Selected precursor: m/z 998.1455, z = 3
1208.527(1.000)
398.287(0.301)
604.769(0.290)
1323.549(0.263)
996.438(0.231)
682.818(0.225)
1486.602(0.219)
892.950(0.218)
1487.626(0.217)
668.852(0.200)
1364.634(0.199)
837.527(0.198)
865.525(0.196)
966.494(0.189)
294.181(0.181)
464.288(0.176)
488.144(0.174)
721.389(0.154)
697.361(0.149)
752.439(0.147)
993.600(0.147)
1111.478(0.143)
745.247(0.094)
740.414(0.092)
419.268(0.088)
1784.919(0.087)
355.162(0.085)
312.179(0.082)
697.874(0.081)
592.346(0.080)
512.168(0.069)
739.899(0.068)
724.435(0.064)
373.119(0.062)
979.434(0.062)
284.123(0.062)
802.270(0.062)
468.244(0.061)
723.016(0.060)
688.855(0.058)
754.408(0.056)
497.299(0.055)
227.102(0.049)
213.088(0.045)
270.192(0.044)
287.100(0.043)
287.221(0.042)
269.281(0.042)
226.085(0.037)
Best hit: RIKPEGAIQNNDGLYDPDC[Carbamidomethyl]DEQGLFK (99%)
Modified residues: carbamidomethylation on C19
Theoretical neutral mass: 2991.4032 Da
Precursor mass error: +3.8 ppm
Share of listed intensity explained: 76%
Cleavages seen: 16 of 25
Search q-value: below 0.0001
Neutral mass: 2991.415 Da
Residues whose order the peaks leave open: R1-I2, P4-A7, N10-D12, C19-D20, G23-L24, F25-K26
Annotation:
1208.527 → y10
398.287 → b3
604.769 → y10(2+)
1323.549 → y11
996.438 → y8
1486.602 → y12
892.950 → b16(2+)
668.852 → b12(2+)
837.527 → a8
865.525 → b8
294.181 → y2
464.288 → y4
488.144 → int. DPDC[Carbamidomethyl]
721.389 → y6
697.361 → b13(2+)
752.439 → b7
993.600 → b9
1111.478 → y9
745.247 → int. PDC[Carbamidomethyl]DEQ
1784.919 → b16
355.162 → int. PEGA
592.346 → y5
373.119 → int. PDC[Carbamidomethyl]
979.434 → y8-NH3
284.123 → int. PEG
468.244 → int. PEGAI
688.855 → b13-NH3(2+)
497.299 → b9(2+)
227.102 → int. PE
213.088 → int. DP
270.192 → b2
287.100 → int. NDG

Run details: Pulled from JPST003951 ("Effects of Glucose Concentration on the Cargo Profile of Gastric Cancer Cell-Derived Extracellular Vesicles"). Sample from Mus musculus. The sample: strain: GAN-KP gastric cancer cells; material: extracellular vesicles from conditioned medium. The enzyme used for digestion was trypsin. Tandem mass spectra were obtained on Q Exactive.